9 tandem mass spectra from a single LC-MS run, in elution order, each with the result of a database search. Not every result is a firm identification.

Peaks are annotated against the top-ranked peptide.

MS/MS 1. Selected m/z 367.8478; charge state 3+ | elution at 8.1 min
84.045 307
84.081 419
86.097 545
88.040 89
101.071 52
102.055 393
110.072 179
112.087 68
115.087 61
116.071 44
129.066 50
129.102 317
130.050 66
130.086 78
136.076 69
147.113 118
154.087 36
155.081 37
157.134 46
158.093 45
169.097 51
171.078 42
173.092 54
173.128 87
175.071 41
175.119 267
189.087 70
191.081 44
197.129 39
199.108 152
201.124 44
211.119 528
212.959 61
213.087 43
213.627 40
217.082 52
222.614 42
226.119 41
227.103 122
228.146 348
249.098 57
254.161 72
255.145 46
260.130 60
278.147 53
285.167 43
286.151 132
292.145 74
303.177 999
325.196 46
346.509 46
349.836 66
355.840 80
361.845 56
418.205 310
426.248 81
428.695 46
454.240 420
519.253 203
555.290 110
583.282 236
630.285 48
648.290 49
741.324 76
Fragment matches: y1 175.119 | y2 303.177 | y3 418.205 | y4 519.253 | y4²⁺ 260.130 | y5 648.290 | b2 228.146 | b3 325.196 | b4 454.240 | b5 583.282 | b5²⁺ 292.145 | y1-NH3 158.093 | y2-H2O 285.167 | y2-NH3 286.151 | y5-H2O 630.285 | y7-H2O²⁺ 428.695 | b2-NH3 211.119 | a4 426.248 | a5 555.290 | p-H2O³⁺ 361.845 | int TD-CO 189.087 | int PE-CO 199.108 | int TD 217.082 | int PE 227.103 | int RP 254.161 | Imm-E-H2O 84.045 | Imm-D 88.040 | Imm-Q 101.071 | Imm-E 102.055 | Imm-R-NH3 112.087
Leading candidate: ARPEETDQR, 99%
Modifications: none; From protein: Glutamine--tRNA ligase (QARS1, Q3MHH4); Species: Bos taurus

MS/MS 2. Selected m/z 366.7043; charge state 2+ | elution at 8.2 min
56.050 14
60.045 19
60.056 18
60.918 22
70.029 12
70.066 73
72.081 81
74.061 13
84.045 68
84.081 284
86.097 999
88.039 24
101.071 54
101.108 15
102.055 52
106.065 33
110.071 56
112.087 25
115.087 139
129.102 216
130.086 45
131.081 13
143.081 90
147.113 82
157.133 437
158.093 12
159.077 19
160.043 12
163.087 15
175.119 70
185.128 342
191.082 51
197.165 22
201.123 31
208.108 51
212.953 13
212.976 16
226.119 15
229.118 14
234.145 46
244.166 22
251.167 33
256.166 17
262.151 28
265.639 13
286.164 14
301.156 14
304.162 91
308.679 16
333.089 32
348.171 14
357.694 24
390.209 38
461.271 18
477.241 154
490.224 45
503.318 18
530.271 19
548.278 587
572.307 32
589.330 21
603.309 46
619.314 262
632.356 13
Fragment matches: y1 175.119 | y2 262.151 | y3 390.209 | y4 477.241 | y5 548.278 | y6 619.314 | b2 185.128 | b3 256.166 | y1-NH3 158.093 | y5-H2O 530.271 | y5-H2O²⁺ 265.639 | y6-H2O²⁺ 301.156 | a2 157.133 | int AA-CO 115.087 | int AS-CO 131.081 | int AA 143.081 | int AS 159.077 | Imm-S 60.045 | Imm-Q-NH3 84.045 | Imm-L/I 86.097 | Imm-Q 101.071 | Imm-R-NH3 112.087
Leading candidate: LAASQSR, 99%
Modifications: none

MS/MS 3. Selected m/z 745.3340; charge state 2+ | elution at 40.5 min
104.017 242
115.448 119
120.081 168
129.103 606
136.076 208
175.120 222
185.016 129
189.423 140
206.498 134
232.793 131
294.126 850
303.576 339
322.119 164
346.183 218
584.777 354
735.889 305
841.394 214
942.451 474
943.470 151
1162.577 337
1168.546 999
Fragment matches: y1 175.120 | y7 841.394 | y8 942.451 | y10 1168.546 | y10²⁺ 584.777 | b2 322.119 | a2 294.126 | Imm-F 120.081 | Imm-Y 136.076
Leading candidate: C(+71.04)FPETYTTEATR, 90%
Modifications: propionamide on C1; From protein: Bleomycin hydrolase (BLMH, A0AAA9S1Z8); Species: Bos taurus

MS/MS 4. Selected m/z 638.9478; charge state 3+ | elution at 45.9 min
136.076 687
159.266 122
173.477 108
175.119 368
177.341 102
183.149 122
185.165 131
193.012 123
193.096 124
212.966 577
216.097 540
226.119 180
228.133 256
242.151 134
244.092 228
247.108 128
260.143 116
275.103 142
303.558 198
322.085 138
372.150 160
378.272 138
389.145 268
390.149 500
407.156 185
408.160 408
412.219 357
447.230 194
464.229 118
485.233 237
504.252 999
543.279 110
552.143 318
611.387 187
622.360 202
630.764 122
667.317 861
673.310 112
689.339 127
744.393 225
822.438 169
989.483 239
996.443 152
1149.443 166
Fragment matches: y1 175.119 | y4 447.230 | y5 504.252 | y6 667.317 | y9 996.443 | b3 244.092 | b4 372.150 | b5 485.233 | b10 1149.443 | a3 216.097 | int QI 242.151 | int C(+71.04)M(+15.99)DD 552.143 | Imm-Y 136.076
Leading candidate: AGDQIIC(+71.04)M(+15.99)DDVYGGTNR, 99%
Modifications: propionamide on C7 and oxidation on M8

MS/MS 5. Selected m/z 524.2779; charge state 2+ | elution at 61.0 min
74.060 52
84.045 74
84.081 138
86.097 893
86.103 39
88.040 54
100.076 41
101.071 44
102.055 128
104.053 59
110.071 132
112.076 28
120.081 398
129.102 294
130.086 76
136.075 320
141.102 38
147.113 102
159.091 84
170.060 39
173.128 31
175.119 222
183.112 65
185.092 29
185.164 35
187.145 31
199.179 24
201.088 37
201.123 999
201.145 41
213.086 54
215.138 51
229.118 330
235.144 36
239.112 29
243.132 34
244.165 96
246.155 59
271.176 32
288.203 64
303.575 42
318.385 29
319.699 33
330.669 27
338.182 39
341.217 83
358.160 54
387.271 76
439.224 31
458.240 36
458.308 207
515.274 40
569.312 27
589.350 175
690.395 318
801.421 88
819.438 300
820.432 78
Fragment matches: y1 175.119 | y2 288.203 | y3 387.271 | y4 458.308 | y5 589.350 | y6 690.395 | y7 819.438 | b2 229.118 | b3 358.160 | y2-NH3 271.176 | y7-H2O 801.421 | a1 88.040 | a2 201.123 | p-H2O²⁺ 515.274 | int LE-CO 215.138 | int LE 243.132 | Imm-T 74.060 | Imm-E-H2O 84.045 | Imm-L/I 86.097 | Imm-E 102.055 | Imm-M 104.053
Leading candidate: DLETMAVLR, 99%
Modifications: none; From protein: Optineurin (OPTN, Q3ZC32); Species: Bos taurus

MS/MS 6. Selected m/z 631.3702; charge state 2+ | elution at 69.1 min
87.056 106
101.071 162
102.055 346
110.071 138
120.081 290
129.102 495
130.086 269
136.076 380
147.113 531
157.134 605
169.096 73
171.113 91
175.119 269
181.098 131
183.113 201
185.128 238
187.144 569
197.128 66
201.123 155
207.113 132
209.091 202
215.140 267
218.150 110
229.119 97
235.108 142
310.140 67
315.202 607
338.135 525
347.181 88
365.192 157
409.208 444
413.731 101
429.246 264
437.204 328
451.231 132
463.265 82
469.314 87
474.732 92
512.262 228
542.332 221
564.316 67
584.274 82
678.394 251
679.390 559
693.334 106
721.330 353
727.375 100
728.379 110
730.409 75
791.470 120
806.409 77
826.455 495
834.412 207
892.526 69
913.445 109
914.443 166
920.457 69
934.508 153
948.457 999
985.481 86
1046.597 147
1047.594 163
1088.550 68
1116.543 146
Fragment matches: y1 175.119 | y6 678.394 | y7 791.470 | y8 892.526 | y10 1046.597 | b2 215.140 | b2-H2O 197.128 | a2 187.144 | Imm-Y 136.076 | y10 iso1 1047.594
Leading candidate: TLGPTLGGLLYR selected as M+1, 80%
Probable second peptide in the scan: AISFVGSNQAGEYIFER, 3+, precursor 629.98. Ions: b2 185.128 | y3 451.231 | y4 564.316 | y5 727.375 | y7 913.445

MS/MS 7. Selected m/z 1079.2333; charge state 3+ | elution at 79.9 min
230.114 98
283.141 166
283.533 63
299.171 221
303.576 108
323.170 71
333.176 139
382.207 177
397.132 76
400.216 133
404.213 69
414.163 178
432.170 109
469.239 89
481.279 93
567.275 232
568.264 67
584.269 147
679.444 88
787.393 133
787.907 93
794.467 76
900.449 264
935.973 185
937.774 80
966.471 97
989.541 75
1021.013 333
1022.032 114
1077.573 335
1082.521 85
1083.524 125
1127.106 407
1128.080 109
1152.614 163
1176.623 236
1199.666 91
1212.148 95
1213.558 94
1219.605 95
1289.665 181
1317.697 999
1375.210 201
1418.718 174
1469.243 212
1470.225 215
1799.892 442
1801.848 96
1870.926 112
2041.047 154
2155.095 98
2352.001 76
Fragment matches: y8 989.541 | y9 1152.614 | y10 1289.665 | y12²⁺ 787.393 | y14 1799.892 | y14²⁺ 900.449 | y15 1870.926 | y15²⁺ 935.973 | y17 2041.047 | y17²⁺ 1021.013 | y18²⁺ 1077.573 | y19²⁺ 1127.106 | y20²⁺ 1176.623 | y21²⁺ 1212.148 | y23²⁺ 1317.697 | y24²⁺ 1375.210 | y25²⁺ 1418.718 | y26²⁺ 1469.243 | b3 299.171 | b4 400.216 | b4-H2O 382.207 | b5-H2O 469.239 | b6-H2O 584.269 | b10-NH3 966.471 | int QT 230.114 | int PNA 283.141 | int SDPN 414.163 | int QTSD 432.170
Leading candidate: GIQTSDPNAVVIGLAPEHFHYQILNQAFR, 90%
Modifications: none; From protein: Haloacid dehalogenase-like hydrolase domain-containing protein 2 (HDHD2, Q3ZCH9); Species: Bos taurus

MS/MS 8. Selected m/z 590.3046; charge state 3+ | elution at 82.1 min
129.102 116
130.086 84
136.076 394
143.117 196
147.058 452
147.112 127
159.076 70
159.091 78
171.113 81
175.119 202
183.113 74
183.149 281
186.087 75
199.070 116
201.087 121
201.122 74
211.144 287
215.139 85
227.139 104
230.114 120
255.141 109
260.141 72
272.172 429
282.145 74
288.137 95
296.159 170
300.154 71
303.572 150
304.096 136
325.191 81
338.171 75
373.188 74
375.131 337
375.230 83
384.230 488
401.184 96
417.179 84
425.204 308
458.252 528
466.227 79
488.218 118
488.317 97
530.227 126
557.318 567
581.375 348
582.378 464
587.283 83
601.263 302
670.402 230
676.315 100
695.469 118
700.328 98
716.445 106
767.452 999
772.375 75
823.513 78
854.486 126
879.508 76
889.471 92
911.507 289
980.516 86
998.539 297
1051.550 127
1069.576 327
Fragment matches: y1 175.119 | y2 272.172 | y3 458.252 | y4 557.318 | y5 670.402 | y6 767.452 | y6²⁺ 384.230 | y7 854.486 | y8 911.507 | y9 998.539 | y10 1069.576 | b2 227.139 | b3 401.184 | b4 530.227 | b5 601.263 | b6 700.328 | a3 373.188 | int AV-CO 143.117 | int AS 159.076 | int AV 171.113 | int PL-CO 183.149 | int EA 201.087 | int PL 211.144 | int LC(+71.04)-CO 260.141 | int EAV-H2O 282.145 | int LC(+71.04) 288.137 | int EAV 300.154 | int C(+71.04)E 304.096 | int C(+71.04)EA 375.131 | int LC(+71.04)E 417.179 | int LC(+71.04)EA 488.218 | Imm-W 159.091
Leading candidate: (+42.01)-ALC(+71.04)EAVASGSPLVWPR, 99%
Modifications: acetylation on the N-terminus and propionamide on C3; From protein: Isoamyl acetate-hydrolyzing esterase 1 homolog (IAH1, Q3SZ16); Species: Bos taurus

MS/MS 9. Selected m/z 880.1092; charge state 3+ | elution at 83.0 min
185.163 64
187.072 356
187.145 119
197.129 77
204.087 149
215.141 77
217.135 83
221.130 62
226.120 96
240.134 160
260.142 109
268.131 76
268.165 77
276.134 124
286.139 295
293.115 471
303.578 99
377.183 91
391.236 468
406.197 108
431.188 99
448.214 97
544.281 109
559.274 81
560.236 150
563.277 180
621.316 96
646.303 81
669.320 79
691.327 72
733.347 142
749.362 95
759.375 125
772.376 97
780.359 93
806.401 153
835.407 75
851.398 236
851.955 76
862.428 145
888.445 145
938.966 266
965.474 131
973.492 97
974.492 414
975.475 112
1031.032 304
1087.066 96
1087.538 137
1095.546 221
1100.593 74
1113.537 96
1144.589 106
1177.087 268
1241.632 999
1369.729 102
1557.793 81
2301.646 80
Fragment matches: y3 391.236 | y5 563.277 | y6 749.362 | y10 1087.538 | y10²⁺ 544.281 | y11 1144.589 | y12 1241.632 | y12²⁺ 621.316 | y13 1369.729 | y16²⁺ 888.445 | y17²⁺ 938.966 | y18²⁺ 974.492 | y19²⁺ 1031.032 | y20²⁺ 1095.546 | y21²⁺ 1177.087 | b2 187.072 | b3 286.139 | b6 691.327 | y15-NH3²⁺ 806.401 | y18-H2O²⁺ 965.474 | b3-H2O 268.131 | b4-H2O 431.188 | b5-H2O 560.236 | int GPA 226.120 | int MK 260.142 | int FQ 276.134 | int YE 293.115 | int TFQ 377.183 | int YEL 406.197
Leading candidate: EGVYELATFQMKPGGPALWGDPFK, 99%
Modifications: none; From protein: Nipsnap homolog 3A (NIPSNAP3A, G3X6L8); Species: Bos taurus

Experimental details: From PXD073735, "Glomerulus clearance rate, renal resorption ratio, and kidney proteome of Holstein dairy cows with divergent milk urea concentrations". The sample was sourced from Bos taurus. Sample details: strain: German Holstein; material: kidney cortex and medulla; medium: total mixed ration, 15% crude protein. Proteins were subjected to digestion with trypsin. The spectra were recorded on Q Exactive HF.